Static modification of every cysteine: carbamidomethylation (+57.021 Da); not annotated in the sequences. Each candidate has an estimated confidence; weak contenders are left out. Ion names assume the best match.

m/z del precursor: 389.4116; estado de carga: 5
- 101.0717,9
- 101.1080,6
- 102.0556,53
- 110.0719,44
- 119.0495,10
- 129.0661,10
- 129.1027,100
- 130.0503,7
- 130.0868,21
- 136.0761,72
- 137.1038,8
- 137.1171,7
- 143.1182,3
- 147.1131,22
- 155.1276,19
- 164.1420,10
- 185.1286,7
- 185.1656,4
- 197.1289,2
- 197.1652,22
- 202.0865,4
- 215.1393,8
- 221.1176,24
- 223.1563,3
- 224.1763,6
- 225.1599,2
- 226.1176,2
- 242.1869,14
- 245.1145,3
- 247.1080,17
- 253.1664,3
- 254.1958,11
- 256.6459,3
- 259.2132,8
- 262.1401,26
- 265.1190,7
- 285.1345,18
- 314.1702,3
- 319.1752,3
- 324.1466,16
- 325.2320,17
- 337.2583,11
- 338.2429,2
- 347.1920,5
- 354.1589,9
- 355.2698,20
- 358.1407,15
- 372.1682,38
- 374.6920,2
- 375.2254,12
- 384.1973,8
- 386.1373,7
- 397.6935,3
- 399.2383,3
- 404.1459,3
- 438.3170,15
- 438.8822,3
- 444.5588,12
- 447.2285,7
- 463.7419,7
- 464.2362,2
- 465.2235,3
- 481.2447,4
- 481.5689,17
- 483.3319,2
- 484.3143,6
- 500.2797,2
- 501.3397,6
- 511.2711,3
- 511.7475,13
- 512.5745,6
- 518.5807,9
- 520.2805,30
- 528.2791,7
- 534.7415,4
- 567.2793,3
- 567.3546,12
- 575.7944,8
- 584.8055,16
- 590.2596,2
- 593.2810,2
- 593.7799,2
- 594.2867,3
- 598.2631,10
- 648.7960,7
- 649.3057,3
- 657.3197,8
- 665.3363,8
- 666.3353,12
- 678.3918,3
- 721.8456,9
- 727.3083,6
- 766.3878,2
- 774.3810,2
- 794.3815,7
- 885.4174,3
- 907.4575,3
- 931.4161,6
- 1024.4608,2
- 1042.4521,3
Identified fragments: 101.0717: immonium Q, 101.1080: a1, 102.0556: immonium E, 110.0719: immonium H, 129.1027: y1-H2O, 130.0868: y1-NH3, 136.0761: immonium Y, 147.1131: y1, 224.1763: b2-H2O, 225.1599: b2-NH3, 242.1869: b2, 245.1145: y2-NH3, 256.6459: y4++, 262.1401: y2, 337.2583: b3-H2O, 338.2429: b3-NH3, 347.1920: y8+++, 355.2698: b3, 375.2254: y3, 399.2383: internal ELR, 444.5588: y10+++, 463.7419: y7++, 484.3143: b4, 500.2797: b8-H2O++, 511.2711: y8-H2O++, 520.2805: y8++, 528.2791: internal ELRE, 575.7944: y9-H2O++, 584.8055: y9++, 666.3353: y10++, 721.8456: y11-NH3++
Proposed peptide: KLIEQYELREEHIDK, almost certain, 99%
PTMs: none; Formula: C86H139N23O28; Mass error: +2.9 ppm; Bonds covered: 11 of 14; Protein: Alpha-taxilin (TXLNA, P40222); Taxon: Homo sapiens; Order taken from the database: K1-L2, R9-E11

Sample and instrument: This one is from Homo sapiens. Recorded for this sample: material: cultured cells; method: SILAC triplex (light, medium, heavy), Q Exactive HCD DDA; mixed cell types: embryonic stem cells, embryonic stem cell-derived MSC, bone marrow-derived MSC; extract: cytosolic protein fraction; fraction: 3. Cleaved with trypsin. Precursors were fragmented using HCD.